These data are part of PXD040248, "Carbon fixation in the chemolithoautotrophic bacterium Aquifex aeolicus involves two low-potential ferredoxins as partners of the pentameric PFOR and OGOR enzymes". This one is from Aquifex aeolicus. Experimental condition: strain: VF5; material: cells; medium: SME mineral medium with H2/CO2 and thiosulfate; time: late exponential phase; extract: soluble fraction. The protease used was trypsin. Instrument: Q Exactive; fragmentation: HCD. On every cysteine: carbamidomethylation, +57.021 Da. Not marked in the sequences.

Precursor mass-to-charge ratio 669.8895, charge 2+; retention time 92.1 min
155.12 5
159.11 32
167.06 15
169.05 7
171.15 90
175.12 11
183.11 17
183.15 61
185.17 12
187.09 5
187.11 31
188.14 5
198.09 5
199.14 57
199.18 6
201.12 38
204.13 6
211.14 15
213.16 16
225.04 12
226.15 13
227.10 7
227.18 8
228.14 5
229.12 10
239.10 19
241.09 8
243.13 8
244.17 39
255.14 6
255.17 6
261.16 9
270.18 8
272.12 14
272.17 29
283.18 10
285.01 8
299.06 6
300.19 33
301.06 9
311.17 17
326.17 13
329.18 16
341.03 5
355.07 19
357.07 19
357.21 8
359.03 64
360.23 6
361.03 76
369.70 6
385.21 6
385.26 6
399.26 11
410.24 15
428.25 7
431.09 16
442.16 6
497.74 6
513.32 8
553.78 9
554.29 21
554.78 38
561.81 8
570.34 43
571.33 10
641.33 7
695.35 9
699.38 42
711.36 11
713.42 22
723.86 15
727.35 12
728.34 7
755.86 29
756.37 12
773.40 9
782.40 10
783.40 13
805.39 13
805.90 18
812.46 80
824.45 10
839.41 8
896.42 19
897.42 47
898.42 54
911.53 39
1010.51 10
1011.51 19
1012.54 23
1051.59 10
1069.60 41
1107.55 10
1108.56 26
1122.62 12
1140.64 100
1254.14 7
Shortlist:
1) VVAGTVLEGQIPR, confident
Modifications: none | Calculated monoisotopic mass: 1337.7667 Da | Error: -1.7 ppm | Share of listed intensity explained: 33% | Bond coverage: 10 of 12 | Taxon: Aquifex aeolicus
Interpreted peaks: 171.15 is a2; 175.12 is y1; 199.14 is b2; 228.14 is internal VAG; 255.14 is y2-NH3; 270.18 is b3; 272.17 is y2; 329.18 is internal VAGT; 385.26 is y3; 410.24 is b5-H2O; 428.25 is b5; 513.32 is y4; 561.81 is y11-H2O++; 570.34 is y5; 699.38 is y6; 812.46 is y7; 911.53 is y8; 1051.59 is y10-H2O; 1069.60 is y10; 1122.62 is y11-H2O; 1140.64 is y11